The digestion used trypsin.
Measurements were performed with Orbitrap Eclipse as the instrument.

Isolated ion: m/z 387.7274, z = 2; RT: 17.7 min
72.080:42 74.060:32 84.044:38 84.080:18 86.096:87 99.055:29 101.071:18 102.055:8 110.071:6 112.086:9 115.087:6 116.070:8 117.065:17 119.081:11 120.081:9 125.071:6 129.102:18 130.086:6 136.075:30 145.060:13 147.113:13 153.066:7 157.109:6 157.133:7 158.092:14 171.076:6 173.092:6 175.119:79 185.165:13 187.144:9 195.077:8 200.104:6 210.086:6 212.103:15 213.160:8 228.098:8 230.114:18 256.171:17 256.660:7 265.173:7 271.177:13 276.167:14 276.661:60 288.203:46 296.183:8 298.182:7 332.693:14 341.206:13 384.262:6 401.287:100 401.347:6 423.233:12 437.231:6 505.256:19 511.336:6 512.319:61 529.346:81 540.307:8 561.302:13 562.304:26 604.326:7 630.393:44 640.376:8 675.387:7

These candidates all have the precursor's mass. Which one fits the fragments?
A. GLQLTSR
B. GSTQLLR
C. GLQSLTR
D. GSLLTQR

B, GSTQLLR. b and y ions matched: 1 for A, 7 for B, 2 for C and 3 for D.

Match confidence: 99%
Identified fragments: 175.119 y_1 | 288.203 y_2 | 401.287 y_3 | 529.346 y_4 | 265.173 y_4++ | 630.393 y_5 | 145.060 b_2 | 157.109 y_1-H2O | 158.092 y_1-NH3 | 271.177 y_2-NH3 | 384.262 y_3-NH3 | 511.336 y_4-H2O | 512.319 y_4-NH3 | 256.660 y_4-NH3++ | 228.098 b_3-H2O | 117.065 a_2 | 212.103 internal TQ-H2O | 230.114 internal TQ | 74.060 imm T | 84.044 imm Q-NH3 | 86.096 imm L/I | 101.071 imm Q | 112.086 imm R-NH3